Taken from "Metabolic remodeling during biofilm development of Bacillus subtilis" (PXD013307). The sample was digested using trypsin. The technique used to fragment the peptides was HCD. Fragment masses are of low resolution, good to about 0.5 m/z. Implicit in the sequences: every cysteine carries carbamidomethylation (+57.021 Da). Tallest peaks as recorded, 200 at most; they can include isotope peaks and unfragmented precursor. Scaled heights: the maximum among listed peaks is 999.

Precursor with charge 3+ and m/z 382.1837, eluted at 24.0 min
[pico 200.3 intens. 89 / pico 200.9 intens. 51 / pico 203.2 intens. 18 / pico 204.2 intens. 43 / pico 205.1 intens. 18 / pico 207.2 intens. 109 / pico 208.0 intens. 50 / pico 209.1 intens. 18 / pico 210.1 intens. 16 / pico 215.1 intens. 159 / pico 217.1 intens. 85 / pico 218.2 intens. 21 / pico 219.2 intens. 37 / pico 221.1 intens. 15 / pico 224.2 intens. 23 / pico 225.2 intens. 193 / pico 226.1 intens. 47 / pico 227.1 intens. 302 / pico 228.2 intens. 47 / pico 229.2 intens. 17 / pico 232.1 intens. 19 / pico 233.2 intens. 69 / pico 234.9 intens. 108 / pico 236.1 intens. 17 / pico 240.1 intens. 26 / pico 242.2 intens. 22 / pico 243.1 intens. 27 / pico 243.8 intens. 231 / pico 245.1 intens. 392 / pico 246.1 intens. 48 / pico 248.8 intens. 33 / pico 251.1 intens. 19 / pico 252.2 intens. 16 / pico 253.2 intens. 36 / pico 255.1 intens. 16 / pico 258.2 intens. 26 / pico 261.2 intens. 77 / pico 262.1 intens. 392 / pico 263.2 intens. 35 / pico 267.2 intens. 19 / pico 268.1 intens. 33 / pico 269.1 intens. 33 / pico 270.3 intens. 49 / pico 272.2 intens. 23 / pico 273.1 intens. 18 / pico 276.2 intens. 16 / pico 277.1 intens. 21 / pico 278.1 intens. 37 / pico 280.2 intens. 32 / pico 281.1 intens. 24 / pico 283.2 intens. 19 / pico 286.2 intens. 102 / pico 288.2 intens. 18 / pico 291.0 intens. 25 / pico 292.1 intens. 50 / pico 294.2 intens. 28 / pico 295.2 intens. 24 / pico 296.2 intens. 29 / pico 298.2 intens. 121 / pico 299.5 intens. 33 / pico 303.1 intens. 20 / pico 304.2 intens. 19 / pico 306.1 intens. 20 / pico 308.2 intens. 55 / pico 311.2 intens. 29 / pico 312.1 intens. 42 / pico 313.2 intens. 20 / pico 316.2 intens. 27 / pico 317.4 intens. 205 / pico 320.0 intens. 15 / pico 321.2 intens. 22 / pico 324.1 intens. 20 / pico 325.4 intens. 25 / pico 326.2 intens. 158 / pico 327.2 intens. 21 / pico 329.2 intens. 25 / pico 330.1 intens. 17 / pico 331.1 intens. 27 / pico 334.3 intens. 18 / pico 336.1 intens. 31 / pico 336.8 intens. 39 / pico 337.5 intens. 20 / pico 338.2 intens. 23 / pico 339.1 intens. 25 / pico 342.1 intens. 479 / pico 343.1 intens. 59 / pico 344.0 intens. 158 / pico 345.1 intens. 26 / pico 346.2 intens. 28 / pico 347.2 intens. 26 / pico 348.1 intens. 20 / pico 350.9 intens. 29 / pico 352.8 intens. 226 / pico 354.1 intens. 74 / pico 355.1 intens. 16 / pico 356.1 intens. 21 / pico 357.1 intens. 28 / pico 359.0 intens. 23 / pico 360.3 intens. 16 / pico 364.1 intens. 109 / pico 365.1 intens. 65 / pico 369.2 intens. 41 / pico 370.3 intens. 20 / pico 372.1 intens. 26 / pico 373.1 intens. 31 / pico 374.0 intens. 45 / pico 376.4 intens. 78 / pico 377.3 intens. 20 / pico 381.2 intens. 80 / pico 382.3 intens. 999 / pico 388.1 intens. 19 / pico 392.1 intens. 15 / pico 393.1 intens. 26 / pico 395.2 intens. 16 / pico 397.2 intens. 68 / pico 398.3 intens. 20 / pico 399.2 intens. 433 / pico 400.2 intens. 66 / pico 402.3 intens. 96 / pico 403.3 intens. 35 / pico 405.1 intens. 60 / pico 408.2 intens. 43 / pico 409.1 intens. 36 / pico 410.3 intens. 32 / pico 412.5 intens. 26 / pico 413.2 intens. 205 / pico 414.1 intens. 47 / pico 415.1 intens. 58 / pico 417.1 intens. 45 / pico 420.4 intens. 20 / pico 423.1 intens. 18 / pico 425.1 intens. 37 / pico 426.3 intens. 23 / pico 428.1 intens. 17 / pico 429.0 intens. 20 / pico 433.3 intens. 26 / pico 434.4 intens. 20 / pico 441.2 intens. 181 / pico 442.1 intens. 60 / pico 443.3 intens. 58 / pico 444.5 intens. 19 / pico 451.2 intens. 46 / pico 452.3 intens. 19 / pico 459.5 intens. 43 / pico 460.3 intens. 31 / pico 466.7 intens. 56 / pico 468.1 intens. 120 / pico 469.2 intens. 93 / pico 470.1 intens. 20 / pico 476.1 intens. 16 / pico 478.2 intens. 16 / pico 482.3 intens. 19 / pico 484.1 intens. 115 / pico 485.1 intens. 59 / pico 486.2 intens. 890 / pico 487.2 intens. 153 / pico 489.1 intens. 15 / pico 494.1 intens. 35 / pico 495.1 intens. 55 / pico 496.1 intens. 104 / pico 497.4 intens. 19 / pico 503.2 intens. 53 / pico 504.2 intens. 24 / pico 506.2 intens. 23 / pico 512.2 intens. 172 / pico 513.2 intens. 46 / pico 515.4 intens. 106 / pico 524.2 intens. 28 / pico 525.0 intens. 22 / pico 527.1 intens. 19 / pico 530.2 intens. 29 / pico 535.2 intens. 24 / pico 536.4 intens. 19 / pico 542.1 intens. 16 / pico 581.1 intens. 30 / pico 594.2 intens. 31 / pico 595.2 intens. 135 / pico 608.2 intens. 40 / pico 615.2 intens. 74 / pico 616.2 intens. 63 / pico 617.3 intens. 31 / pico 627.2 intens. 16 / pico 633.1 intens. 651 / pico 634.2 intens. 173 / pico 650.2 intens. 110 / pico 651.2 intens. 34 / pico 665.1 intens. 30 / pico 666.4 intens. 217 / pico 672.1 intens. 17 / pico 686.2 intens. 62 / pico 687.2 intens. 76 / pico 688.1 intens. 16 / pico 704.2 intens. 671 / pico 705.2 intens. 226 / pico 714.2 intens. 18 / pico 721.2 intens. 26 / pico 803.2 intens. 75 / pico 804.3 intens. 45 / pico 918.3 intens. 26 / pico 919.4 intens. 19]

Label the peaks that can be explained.
262.1  y(2)+
399.2  y(3)+
486.2  y(4)+
243.8  y(4)++
633.1  y(5)+
317.4  y(5)++
704.2  y(6)+
352.8  y(6)++
402.3  y(7)++
227.1  b(2)+
342.1  b(3)+
441.2  b(4)+
512.2  b(5)+
245.1  y(2)-NH3+
515.4  y(9)-H2O++
413.2  a(4)+
376.4  prec-H2O+++
400.2  y(3)+ isotope
487.2  y(4)+ isotope
513.2  b(5)+ isotope
634.2  y(5)+ isotope
705.2  y(6)+ isotope

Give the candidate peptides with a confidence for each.
PEDVAFSHSR [very strong]